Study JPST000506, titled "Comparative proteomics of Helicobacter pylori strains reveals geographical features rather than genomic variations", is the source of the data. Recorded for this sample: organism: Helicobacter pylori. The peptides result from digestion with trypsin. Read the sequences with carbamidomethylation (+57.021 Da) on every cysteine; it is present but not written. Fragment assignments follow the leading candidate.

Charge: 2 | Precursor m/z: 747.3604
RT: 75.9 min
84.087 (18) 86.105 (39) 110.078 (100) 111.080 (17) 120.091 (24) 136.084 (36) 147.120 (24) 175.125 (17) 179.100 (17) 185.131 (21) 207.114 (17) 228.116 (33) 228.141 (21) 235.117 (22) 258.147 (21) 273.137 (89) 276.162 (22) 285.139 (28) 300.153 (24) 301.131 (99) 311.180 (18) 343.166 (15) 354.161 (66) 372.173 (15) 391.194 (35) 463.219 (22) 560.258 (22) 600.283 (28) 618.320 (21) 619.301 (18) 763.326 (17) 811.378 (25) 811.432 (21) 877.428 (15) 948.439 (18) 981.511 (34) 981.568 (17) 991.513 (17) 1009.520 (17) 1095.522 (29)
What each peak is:
147.120  y1 +K
276.162  y2 +E
391.194  y3 +D
618.320  y5 +NI
1009.520  y8 +DYL
301.131  b2 +HY
372.173  b3 +A
600.283  b5 +LD
763.326  b6 +Y
258.147  y2-18
877.428  y7-17
991.513  y8-18
354.161  b3-18
273.137  a2
343.166  NID internal
463.219  YALD internal
Top hit: HYALDYLNIDEK
Conf.: 99%
Other candidates: none
Chemical formula: C68H100N16O22 | Theoretical neutral mass: 1492.7198 Da | Backbone bonds with an ion: 9 of 11 | Source protein: tRNA dimethylallyltransferase (miaA, Q9ZJJ7) | Protein's organism: Helicobacter pylori